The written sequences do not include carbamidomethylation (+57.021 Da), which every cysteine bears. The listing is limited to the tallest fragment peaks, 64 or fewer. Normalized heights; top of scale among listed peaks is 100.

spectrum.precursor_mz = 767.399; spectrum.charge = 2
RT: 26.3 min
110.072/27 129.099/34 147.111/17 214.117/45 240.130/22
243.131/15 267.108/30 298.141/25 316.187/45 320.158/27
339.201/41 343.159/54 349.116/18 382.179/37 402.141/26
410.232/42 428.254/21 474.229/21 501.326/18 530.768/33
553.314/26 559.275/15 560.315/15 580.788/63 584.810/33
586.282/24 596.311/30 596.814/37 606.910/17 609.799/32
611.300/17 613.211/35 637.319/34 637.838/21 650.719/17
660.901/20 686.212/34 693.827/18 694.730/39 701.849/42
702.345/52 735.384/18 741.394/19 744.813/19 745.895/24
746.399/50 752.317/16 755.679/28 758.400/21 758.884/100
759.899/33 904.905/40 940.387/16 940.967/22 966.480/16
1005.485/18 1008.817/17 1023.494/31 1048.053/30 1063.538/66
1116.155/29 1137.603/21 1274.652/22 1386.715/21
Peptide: (+43.01)-AVEKPPQTEHIEL
Confidence: 80%
Neutral mass: 1532.783 Da
Matched peaks:
imm(H)	110.072
b2	214.117
y2-H2O	243.131
b3	343.159
b10^2+	580.788
y10^2+	596.311
y10^2+ iso1	596.814
b11^2+	637.319
b12^2+	701.849
b12^2+ iso1	702.345
precursor-H2O^2+	758.400
precursor-NH3^2+	758.884
y8	966.480
b9-H2O	1005.485
b9	1023.494
y9	1063.538

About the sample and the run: Organism of origin: Homo sapiens. The sample: strain: HepaRG; material: differentiated HepaRG cells. Digestion protease: trypsin. What were the spectra measured on? 6550 iFunnel Q-TOF LC/MS.